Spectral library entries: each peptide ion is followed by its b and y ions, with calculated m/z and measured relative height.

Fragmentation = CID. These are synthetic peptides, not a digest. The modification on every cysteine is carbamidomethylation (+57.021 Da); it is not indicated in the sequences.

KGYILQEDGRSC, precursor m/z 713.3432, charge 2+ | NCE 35
266.08	5 <y2>
349.19	6 <b3>
416.73	1 <b7^2>
422.18	2 <y3>
462.27	28 <b4>
479.20	100 <y4>
575.36	26 <b5>
580.81	24 <b10^2>
594.23	33 <y5>
620.78	2 <y10^2>
624.32	19 <b11^2>
649.30	3 <y11^2>
703.41	6 <b6>
723.27	29 <y6>
832.46	12 <b7>
851.33	60 <y7>
947.48	72 <b8>
964.42	100 <y8>
1004.50	3 <b9>
1077.50	28 <y9>
1160.61	2 <b10>
1240.56	12 <y10>
1247.64	2 <b11>
1297.58	45 <y11>

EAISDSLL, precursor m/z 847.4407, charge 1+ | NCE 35
314.17	2 <b3>
332.22	1 <y3>
401.20	4 <b4>
447.24	1 <y4>
516.23	15 <b5>
534.28	10 <y5>
603.26	34 <b6>
647.36	9 <y6>
716.35	100 <b7>

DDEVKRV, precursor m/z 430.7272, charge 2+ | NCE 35
231.06	21 <b2>
251.18	5 <y4^2>
274.19	16 <y2>
315.70	21 <y5^2>
360.10	27 <b3>
372.19	32 <b6^2>
373.21	100 <y6^2>
402.28	46 <y3>
459.17	5 <b4>
501.35	40 <y4>
630.39	12 <y5>
743.37	2 <b6>

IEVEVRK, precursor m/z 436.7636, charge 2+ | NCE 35
147.11	2 <y1>
243.13	52 <b2>
303.21	3 <y2>
315.70	28 <y5^2>
342.20	5 <b3>
363.71	4 <b6^2>
380.22	21 <y6^2>
402.28	18 <y3>
471.24	3 <b4>
531.32	27 <y4>
630.39	100 <y5>
726.41	8 <b6>
759.44	11 <y6>

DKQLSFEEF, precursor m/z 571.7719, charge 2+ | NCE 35
166.09	12 <y1>
244.13	5 <b2>
295.13	14 <y2>
360.19	1 <b6^2>
372.19	8 <b3>
424.17	24 <y3>
424.71	8 <b7^2>
485.27	100 <b4>
489.23	74 <b8^2>
514.26	8 <y8^2>
658.27	79 <y5>
719.37	46 <b6>
771.36	12 <y6>
848.41	37 <b7>
899.41	19 <y7>
977.46	73 <b8>

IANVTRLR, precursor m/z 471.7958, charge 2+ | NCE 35
175.12	60 <y1>
185.13	27 <b2>
273.18	3 <y4^2>
288.20	24 <y2>
299.17	40 <b3>
322.71	18 <y5^2>
379.74	82 <y6^2>
384.74	6 <b7^2>
398.24	13 <b4>
415.25	100 <y7^2>
444.30	21 <y3>
499.29	2 <b5>
545.35	44 <y4>
644.42	13 <y5>
655.39	52 <b6>
758.46	18 <y6>
768.47	79 <b7>
829.50	13 <y7>

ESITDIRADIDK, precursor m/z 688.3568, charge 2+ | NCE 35
217.08	2 <b2>
262.14	22 <y2>
330.17	4 <b3>
359.20	1 <y6^2>
375.22	60 <y3>
408.22	1 <b7^2>
415.74	40 <y7^2>
431.21	3 <b4>
473.25	8 <y8^2>
490.25	8 <y4>
501.25	3 <b9^2>
523.78	26 <y9^2>
546.24	14 <b5>
557.79	6 <b10^2>
561.29	21 <y5>
580.32	44 <y10^2>
615.30	10 <b11^2>
623.84	52 <y11^2>
659.32	15 <b6>
717.39	27 <y6>
815.43	13 <b7>
830.47	93 <y7>
886.46	7 <b8>
945.50	31 <y8>
1001.49	100 <b9>
1046.55	49 <y9>
1114.57	37 <b10>
1159.63	8 <y10>
1229.60	70 <b11>
1246.66	5 <y11>

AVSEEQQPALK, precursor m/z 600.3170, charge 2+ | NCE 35
171.11	2 <b2>
258.14	4 <b3>
260.20	5 <y2>
331.23	3 <y3>
387.19	5 <b4>
407.23	2 <y7^2>
428.29	100 <y4>
471.75	1 <y8^2>
515.26	91 <y9^2>
516.23	10 <b5>
556.35	27 <y5>
564.80	3 <y10^2>
644.29	17 <b6>
684.40	28 <y6>
772.35	58 <b7>
813.45	29 <y7>
869.40	2 <b8>
940.44	7 <b9>
942.49	12 <y8>
1029.52	49 <y9>
1053.52	37 <b10>

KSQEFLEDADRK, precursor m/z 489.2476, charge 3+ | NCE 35
152.11	4 <y2^2>
216.13	2 <b2>
245.14	10 <y4^2>
302.66	8 <y5^2>
303.21	19 <y2>
367.18	7 <y6^2>
418.24	8 <y3>
423.72	6 <y7^2>
431.72	2 <b7^2>
473.24	4 <b4>
497.25	3 <y8^2>
561.77	4 <y9^2>
582.26	3 <b10^2>
604.30	28 <y5>
620.30	14 <b5>
625.80	5 <y10^2>
660.31	16 <b11^2>
669.32	100 <y11^2>
733.35	24 <y6>
846.43	3 <y7>
862.43	3 <b7>
977.46	3 <b8>
1163.52	3 <b10>

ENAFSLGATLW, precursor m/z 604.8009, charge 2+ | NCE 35
205.10	72 <y1>
244.09	2 <b2>
315.13	5 <b3>
318.18	36 <y2>
419.23	26 <y3>
462.20	10 <b4>
490.27	5 <y4>
547.29	33 <y5>
549.23	10 <b5>
660.37	14 <y6>
662.31	17 <b6>
747.40	21 <y7>
790.37	17 <b8>
891.42	22 <b9>
894.47	3 <y8>
965.51	7 <y9>
1004.50	100 <b10>

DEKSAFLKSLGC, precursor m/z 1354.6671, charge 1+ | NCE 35
460.20	2 <b4>
531.24	3 <b5>
564.28	17 <y5>
677.37	13 <y6>
678.31	13 <b6>
791.39	49 <b7>
824.43	13 <y7>
895.47	9 <y8>
919.49	51 <b8>
982.50	14 <y9>
1006.52	19 <b9>
1110.60	24 <y10>
1119.60	100 <b10>
1176.63	60 <b11>
1239.64	59 <y11>

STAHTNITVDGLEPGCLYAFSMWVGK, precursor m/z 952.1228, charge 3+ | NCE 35
303.20	2 <y3>
489.28	7 <y4>
544.77	9 <y9^2>
549.26	2 <b11^2>
605.81	2 <b12^2>
612.27	4 <b6>
620.32	4 <y5>
670.33	14 <b13^2>
681.32	1 <y11^2>
707.35	12 <y6>
709.83	1 <y12^2>
725.36	4 <b7>
758.36	100 <y13^2>
822.88	7 <y14^2>
826.41	2 <b8>
827.38	6 <b16^2>
854.42	9 <y7>
879.42	2 <y15^2>
883.92	11 <b17^2>
907.93	7 <y16^2>
925.46	17 <y8>
965.45	3 <y17^2>
1000.97	10 <b19^2>
1040.50	5 <b10>
1065.51	5 <y19^2>
1074.51	11 <b20^2>
1088.52	12 <y9>
1097.52	5 <b11>
1118.02	6 <b21^2>
1183.54	10 <b22^2>
1201.61	5 <y10>
1210.61	7 <b12>
1276.58	12 <b23^2>
1326.12	24 <b24^2>
1339.65	39 <b13>
1354.63	3 <b25^2>
1515.71	29 <y13>
1644.75	3 <y14>

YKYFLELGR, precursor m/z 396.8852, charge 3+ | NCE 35
173.12	8 <y3^2>
175.12	3 <y1>
232.14	49 <y2>
237.64	4 <y4^2>
292.17	7 <b2>
294.18	8 <y5^2>
345.22	100 <y3>
358.19	29 <b5^2>
422.72	57 <b6^2>
449.25	13 <y7^2>
474.27	76 <y4>
479.26	18 <b7^2>
507.77	3 <b8^2>
513.29	19 <y8^2>
587.35	7 <y5>
602.30	14 <b4>
715.38	13 <b5>
844.42	9 <b6>

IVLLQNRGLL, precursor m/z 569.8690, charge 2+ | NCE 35
213.16	1 <b2>
245.19	3 <y2>
302.21	2 <y3>
419.27	3 <b7^2>
439.33	9 <b4>
447.78	26 <b8^2>
458.31	4 <y4>
463.79	2 <y8^2>
504.32	100 <b9^2>
513.33	4 <y9^2>
681.43	1 <b6>
837.53	9 <b7>
894.55	23 <b8>
926.58	1 <y8>
1007.64	10 <b9>